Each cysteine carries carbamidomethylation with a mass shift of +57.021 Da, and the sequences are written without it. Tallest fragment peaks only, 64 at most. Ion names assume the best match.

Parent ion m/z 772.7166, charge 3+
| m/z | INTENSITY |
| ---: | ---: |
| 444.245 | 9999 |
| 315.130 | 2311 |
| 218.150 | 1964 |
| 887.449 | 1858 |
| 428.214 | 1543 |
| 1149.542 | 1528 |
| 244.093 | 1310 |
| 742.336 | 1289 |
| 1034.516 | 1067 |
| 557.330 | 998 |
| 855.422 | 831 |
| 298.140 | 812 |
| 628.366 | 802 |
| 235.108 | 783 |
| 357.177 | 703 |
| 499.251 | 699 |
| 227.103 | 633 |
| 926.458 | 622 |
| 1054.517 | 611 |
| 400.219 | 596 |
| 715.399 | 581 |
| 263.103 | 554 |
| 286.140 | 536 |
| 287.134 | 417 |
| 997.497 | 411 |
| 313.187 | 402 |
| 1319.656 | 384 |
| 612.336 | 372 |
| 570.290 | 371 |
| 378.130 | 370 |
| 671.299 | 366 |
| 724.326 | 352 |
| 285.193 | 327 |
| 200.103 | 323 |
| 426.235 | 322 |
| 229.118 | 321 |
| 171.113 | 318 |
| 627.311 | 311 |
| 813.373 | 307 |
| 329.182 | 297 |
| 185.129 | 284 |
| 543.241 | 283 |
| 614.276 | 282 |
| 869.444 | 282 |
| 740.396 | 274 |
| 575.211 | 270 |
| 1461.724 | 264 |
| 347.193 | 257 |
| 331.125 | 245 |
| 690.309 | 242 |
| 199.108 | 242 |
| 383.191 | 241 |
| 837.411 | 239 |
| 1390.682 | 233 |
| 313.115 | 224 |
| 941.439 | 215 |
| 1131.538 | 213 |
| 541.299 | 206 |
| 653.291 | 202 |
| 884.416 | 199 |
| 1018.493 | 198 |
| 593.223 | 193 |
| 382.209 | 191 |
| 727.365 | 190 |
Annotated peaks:
218.150 y_2+
347.193 y_3+
444.245 y_4+
557.330 y_5+
628.366 y_6+
715.399 y_7+
887.449 y_9+
1034.516 y_10+
1149.542 y_11+
1319.656 y_13+
1390.682 y_14+
1461.724 y_15+
244.093 b_3+
315.130 b_4+
428.214 b_5+
543.241 b_6+
671.299 b_7+
742.336 b_8+
855.422 b_9+
926.458 b_10+
997.497 b_11+
1054.517 b_12+
329.182 y_3-H2O+
426.235 y_4-H2O+
869.444 y_9-H2O+
1131.538 y_11-H2O+
653.291 b_7-H2O+
724.326 b_8-H2O+
837.411 b_9-H2O+
287.134 a_4+
400.219 a_5+
171.113 GI internal
185.129 AI internal
199.108 PE-CO internal
200.103 QA internal
227.103 PE internal
229.118 ID internal
235.108 DF-CO internal
263.103 DF internal
286.140 GID internal
298.140 PEA internal
313.187 QAI internal
331.125 DGSA internal
357.177 IDQ internal
378.130 DFD internal
Best hit: GADAIDQAIAAGIDFDGSAIPEAK (99%)
Chemical formula: C100H158N26O37 | Error: -0.1 ppm | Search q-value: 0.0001 | Measured neutral mass: 2315.128 Da | Residues whose order the peaks leave open: G1-D3, D16-G17, A23-K24

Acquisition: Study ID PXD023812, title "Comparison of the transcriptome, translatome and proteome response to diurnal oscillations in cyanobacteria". Organism of origin: Synechocystis sp. PCC 6803 substr. GT-I. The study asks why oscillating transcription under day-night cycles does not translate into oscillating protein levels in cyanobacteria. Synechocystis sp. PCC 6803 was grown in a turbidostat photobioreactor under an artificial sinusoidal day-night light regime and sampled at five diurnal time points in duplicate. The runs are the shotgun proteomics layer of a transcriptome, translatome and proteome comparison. The sample: strain: PCC 6803 substrain GT-I; material: cells; medium: BG-11; setting: turbidostat photobioreactor, artificial day-night light regime, 7% CO2. The digestion used trypsin. Fragmentation: HCD; instrument: Q Exactive HF.